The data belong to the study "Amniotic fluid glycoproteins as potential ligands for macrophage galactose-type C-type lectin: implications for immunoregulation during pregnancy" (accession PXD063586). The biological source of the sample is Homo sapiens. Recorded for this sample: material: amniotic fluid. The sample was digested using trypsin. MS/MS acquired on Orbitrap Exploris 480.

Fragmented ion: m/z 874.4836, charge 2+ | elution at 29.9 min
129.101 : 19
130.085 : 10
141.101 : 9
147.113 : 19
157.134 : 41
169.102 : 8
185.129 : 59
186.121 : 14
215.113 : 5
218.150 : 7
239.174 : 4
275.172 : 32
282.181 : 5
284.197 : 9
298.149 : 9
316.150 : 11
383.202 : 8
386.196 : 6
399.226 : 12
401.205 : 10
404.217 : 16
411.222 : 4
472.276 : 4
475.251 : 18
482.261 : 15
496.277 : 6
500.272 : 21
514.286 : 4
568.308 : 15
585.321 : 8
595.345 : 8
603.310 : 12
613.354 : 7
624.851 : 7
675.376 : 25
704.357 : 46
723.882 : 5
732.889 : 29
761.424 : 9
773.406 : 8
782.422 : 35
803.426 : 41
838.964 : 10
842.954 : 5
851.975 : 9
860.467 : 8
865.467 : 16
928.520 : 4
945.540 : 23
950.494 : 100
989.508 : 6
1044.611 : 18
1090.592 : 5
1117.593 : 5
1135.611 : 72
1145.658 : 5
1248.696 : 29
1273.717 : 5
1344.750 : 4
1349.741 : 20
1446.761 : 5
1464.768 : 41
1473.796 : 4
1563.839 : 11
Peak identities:
950.49  y9
1135.61  y10
185.13  b2
704.36  y7
803.43  y8
157.13  a2
1464.77  y13
782.42  y14 2+
275.17  y3
1248.70  y11
732.89  y13 2+
675.38  y12 2+
945.54  b8
500.27  b5
1349.74  y12
147.11  y1
129.10  y1-H2O
1044.61  b9
475.25  y5
404.22  y4
482.26  b5-H2O
568.31  y10 2+
399.23  b4
603.31  y6
316.15  internal VDT
1563.84  y14
130.09  y1-NH3
838.96  y15 2+
284.20  b3
595.35  b6-H2O
218.15  y2
613.35  b6
624.85  y11 2+
1446.76  y13-H2O
1273.72  b11
723.88  y13-H2O 2+
1117.59  y10-H2O
1145.66  b10
472.28  a5
928.52  b8-NH3
1473.80  b13
1344.75  b12
ID: ALVDTLK[+57.0215]FVTQAEGAK, 90%
Modifications: carbamidomethylation on K7
Molecular formula: C78H130N20O25
Calculated mass: 1746.9516 Da
Mass error: +0.6 ppm
Share of listed intensity explained: 84%
Backbone bonds with an ion: 15 of 15
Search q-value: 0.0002
Protein: Apolipoprotein B-100 (APOB, P04114)
Position in protein: 1028-1043
Organism: Homo sapiens
Residues the ladder does not order: none